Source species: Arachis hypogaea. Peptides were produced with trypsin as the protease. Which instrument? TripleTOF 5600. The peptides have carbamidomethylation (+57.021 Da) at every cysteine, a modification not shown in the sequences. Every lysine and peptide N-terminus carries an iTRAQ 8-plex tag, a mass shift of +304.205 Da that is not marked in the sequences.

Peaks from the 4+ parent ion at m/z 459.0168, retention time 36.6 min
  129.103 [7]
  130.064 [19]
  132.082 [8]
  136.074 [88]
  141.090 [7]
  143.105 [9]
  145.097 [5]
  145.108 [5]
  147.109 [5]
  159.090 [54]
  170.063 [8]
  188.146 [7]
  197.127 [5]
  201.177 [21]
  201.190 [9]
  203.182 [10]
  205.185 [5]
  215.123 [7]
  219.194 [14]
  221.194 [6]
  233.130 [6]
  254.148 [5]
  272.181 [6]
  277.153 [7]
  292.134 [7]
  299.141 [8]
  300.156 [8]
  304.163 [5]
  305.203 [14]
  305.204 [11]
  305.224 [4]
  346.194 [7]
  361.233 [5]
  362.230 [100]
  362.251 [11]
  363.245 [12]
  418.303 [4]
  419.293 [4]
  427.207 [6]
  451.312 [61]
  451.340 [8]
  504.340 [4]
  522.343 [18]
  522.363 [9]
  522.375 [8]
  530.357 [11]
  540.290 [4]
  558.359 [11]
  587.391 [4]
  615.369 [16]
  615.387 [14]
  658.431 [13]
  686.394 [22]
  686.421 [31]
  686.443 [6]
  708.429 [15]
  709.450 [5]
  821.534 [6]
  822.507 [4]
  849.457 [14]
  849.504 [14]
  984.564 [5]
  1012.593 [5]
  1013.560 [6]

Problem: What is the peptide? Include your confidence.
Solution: {"GPVGAYYLWAK": 0.99}

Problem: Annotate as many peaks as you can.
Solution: 451.312 = y1+; 522.363 = y2+; 708.429 = y3+; 821.534 = y4+; 984.564 = y5+; 362.230 = b1+; 558.359 = b3+; 615.369 = b4+; 686.421 = b5+; 849.457 = b6+; 504.340 = y2-H2O+; 530.357 = a3+; 197.127 = int PV; 254.148 = int PVG; 277.153 = int YL; 136.074 = immonium Y; 159.090 = immonium W

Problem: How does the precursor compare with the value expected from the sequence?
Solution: m/z calculated: 459.0184. Resulting error: -3.6 ppm.

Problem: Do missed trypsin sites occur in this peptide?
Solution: It has none.

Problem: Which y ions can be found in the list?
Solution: y1, y2, y3, y4 and y5.